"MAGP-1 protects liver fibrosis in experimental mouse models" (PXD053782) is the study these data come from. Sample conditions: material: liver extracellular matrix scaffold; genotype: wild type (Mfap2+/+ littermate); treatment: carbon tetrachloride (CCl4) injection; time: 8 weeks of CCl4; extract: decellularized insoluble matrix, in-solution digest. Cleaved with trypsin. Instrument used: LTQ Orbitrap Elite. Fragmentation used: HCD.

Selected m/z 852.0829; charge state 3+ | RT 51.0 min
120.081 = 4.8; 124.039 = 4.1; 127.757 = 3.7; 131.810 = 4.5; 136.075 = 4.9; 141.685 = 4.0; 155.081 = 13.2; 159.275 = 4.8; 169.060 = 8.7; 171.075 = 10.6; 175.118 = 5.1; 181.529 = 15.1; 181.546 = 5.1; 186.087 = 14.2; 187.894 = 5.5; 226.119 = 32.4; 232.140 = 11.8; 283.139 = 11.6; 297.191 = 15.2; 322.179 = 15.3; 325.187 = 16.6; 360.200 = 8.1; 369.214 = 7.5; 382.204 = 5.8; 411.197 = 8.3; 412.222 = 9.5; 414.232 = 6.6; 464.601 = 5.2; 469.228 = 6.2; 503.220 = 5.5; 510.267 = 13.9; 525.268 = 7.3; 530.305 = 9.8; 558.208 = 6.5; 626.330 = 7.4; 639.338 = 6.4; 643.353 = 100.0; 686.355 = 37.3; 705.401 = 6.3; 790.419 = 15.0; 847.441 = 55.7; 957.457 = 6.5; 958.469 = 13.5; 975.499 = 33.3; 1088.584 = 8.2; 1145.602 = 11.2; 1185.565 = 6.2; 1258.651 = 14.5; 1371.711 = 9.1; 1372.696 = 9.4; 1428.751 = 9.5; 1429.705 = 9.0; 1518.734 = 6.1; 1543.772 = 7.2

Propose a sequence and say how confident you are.
#1 GQPGAVGPQGYNGP(ox)P(ox)GLQGFP(ox)GLQGR (confidence 85%)

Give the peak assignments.
y6 (643.35), y8 (847.44), y13++ (686.36), y9 (975.50), internal-QP (226.12), internal-PGAV (325.19), y6++ (322.18), y7 (790.42), y12 (1258.65), b2 (186.09), b6 (510.27), y9-NH3 (958.47), internal-PG (155.08), y2 (232.14), b3 (283.14), y11 (1145.60), internal-GP(ox) (171.08), y5 (530.31), internal-P(ox)GLQ (412.22), y13 (1371.71), b2-NH3 (169.06), b5 (411.20), y10 (1088.58), y3 (360.20), y6-NH3 (626.33), internal-P(ox)P(ox)GLQ (525.27), y1 (175.12), imm. Y (136.08), imm. F (120.08)

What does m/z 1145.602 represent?
What appears at m/z 1145.602 is y11, namely the last 11 residues (GLQGFPGLQGR), charge 1+.

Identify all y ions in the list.
y1, y2, y3, y5, y6, y7, y8, y9, y10, y11, y12 and y13.

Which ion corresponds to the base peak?
What appears at m/z 643.353 is y6, namely the last 6 residues (PGLQGR), charge 1+.

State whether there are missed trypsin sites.
Zero.